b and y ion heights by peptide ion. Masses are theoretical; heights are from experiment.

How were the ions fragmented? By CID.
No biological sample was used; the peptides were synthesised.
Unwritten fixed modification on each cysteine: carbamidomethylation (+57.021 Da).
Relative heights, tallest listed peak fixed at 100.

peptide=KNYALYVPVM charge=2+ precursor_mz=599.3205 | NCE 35
- 243.1452 [1] b2
- 249.1267 [2] y2
- 295.6685 [1] b5++
- 346.1795 [65] y3
- 377.2001 [1] b6++
- 406.2085 [1] b3
- 426.7343 [2] b7++
- 445.2479 [26] y4
- 475.2607 [13] b8++
- 477.2456 [3] b4
- 524.7949 [17] b9++
- 590.3297 [23] b5
- 608.3112 [3] y5
- 721.3953 [3] y6
- 753.3930 [28] b6
- 792.4324 [1] y7
- 852.4614 [100] b7
- 949.5142 [1] b8
- 955.4957 [1] y8
- 1048.5826 [16] b9
- 1069.5387 [1] y9

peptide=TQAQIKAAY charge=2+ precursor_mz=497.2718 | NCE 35
- 182.0812 [28] y1
- 230.1135 [43] b2
- 253.1183 [8] y2
- 283.1708 [2] y5++
- 301.1506 [12] b3
- 324.1554 [3] y3
- 335.6978 [1] b6++
- 347.2001 [1] y6++
- 371.2163 [6] b7++
- 382.7187 [1] y7++
- 406.7349 [19] b8++
- 429.2092 [9] b4
- 446.7480 [3] y8++
- 452.2504 [23] y4
- 542.2933 [18] b5
- 565.3344 [18] y5
- 670.3882 [4] b6
- 693.3930 [19] y6
- 741.4254 [14] b7
- 764.4301 [100] y7
- 812.4625 [58] b8
- 892.4887 [1] y8

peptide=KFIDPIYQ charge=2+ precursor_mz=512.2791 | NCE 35
- 147.0764 [7] y1
- 276.1707 [5] b2
- 310.1397 [87] y2
- 357.7129 [1] b6++
- 389.2547 [24] b3
- 423.2238 [1] y3
- 439.2445 [9] b7++
- 504.2816 [44] b4
- 520.2766 [25] y4
- 601.3344 [1] b5
- 635.3035 [24] y5
- 714.4185 [100] b6
- 748.3876 [2] y6
- 877.4818 [88] b7
- 895.4560 [1] y7

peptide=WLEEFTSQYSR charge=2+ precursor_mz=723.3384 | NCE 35
- 262.1510 [9] y2
- 300.1707 [14] b2
- 371.1799 [1] y6++
- 425.2143 [28] y3
- 429.2133 [13] b3
- 509.2354 [1] y8++
- 553.2729 [38] y4
- 558.2559 [21] b4
- 573.7567 [6] y9++
- 630.2988 [8] y10++
- 640.3049 [38] y5
- 705.3243 [100] b5
- 741.3526 [39] y6
- 806.3719 [9] b6
- 888.4210 [36] y7
- 893.4039 [36] b7
- 1017.4636 [32] y8
- 1021.4625 [9] b8
- 1146.5062 [71] y9
- 1184.5259 [24] b9
- 1259.5902 [6] y10
- 1271.5579 [13] b10